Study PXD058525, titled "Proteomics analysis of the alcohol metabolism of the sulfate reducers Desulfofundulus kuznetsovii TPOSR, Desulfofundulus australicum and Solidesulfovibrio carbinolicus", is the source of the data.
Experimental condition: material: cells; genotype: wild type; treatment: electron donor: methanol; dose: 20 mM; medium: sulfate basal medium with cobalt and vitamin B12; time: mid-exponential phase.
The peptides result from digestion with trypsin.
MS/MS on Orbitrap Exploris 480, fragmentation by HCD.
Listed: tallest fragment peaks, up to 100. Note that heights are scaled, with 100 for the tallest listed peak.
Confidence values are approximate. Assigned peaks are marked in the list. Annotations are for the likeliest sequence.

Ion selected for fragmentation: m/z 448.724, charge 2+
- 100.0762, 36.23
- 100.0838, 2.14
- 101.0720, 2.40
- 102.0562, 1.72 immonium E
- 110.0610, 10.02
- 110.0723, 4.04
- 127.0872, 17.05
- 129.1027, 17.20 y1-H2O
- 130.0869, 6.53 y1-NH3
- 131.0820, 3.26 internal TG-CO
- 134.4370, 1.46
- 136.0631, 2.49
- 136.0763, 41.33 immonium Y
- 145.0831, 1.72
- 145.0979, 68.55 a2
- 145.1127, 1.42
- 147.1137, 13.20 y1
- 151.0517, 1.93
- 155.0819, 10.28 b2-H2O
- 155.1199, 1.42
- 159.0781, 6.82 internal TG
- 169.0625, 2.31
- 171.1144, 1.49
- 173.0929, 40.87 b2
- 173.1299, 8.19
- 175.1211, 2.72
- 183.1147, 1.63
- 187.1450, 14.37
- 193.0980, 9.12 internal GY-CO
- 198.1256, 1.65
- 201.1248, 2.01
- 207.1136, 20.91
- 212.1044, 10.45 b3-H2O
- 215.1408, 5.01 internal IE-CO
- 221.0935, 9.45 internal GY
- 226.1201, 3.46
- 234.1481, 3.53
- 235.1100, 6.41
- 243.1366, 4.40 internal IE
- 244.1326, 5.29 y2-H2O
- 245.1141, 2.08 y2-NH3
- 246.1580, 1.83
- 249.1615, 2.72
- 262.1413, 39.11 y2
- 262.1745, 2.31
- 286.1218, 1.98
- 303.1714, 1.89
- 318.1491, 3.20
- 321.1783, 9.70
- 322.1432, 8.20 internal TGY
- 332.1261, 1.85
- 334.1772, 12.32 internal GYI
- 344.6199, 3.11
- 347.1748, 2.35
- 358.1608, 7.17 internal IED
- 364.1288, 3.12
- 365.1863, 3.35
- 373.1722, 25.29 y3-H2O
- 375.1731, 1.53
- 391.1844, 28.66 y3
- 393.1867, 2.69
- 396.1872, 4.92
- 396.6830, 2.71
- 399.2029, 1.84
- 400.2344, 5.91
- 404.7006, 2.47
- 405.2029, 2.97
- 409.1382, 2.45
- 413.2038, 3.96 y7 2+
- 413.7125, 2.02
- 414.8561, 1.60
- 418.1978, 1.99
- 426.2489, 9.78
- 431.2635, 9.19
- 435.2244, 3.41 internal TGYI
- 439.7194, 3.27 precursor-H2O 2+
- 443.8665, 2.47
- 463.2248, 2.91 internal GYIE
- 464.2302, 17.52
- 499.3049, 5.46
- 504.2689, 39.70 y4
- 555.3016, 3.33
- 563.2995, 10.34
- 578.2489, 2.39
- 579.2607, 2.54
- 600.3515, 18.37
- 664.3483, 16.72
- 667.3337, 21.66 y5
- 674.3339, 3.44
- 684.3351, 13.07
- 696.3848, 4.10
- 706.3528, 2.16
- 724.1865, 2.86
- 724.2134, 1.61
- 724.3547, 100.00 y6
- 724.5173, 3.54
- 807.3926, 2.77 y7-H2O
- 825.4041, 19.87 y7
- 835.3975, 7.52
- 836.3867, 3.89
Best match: ATGYIEDK
Conf.: almost certain
Lower-ranked matches: -
Modified residues: none | Chemical formula: C39H61N9O15 | Monoisotopic mass: 895.4287 Da | Backbone bonds with an ion: 7 of 7 | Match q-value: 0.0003 | Source protein: Lipoprotein (C3Y92_02590, A0A4P6HIH3) | Residues: 202-209 | Observed mass: 895.433 Da